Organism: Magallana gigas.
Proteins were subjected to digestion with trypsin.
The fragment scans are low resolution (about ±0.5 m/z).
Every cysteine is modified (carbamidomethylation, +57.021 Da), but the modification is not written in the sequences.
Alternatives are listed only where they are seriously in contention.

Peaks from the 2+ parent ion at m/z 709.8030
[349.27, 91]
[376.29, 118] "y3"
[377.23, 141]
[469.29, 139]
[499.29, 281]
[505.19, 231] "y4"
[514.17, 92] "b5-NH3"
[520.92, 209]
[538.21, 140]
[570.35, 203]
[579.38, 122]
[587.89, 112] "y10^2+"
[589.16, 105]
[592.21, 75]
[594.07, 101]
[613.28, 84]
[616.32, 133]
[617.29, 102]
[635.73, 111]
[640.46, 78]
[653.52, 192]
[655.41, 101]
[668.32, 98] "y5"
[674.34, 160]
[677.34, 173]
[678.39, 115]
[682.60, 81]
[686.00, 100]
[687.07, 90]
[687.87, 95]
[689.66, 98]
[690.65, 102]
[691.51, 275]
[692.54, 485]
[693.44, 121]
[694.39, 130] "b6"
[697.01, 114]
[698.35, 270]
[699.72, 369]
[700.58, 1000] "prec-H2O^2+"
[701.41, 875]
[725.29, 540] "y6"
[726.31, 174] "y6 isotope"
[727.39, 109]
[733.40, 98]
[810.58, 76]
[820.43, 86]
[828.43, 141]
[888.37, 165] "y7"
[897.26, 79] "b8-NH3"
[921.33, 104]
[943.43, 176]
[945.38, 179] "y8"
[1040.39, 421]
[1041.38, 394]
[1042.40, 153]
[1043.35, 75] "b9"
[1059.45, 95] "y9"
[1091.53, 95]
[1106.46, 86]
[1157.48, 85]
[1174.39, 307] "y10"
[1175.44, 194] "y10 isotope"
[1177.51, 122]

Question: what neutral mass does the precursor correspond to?
By the relation M = (m/z − 1.00728) × 2, M is 1417.591 Da.

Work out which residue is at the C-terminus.
Residue: arginine (R).

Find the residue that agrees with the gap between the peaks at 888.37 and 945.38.
With a residue mass of 57.02, glycine (G) matches the gap of 57.01.

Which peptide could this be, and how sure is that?
1. IMDNGYGYESNR, probability 99%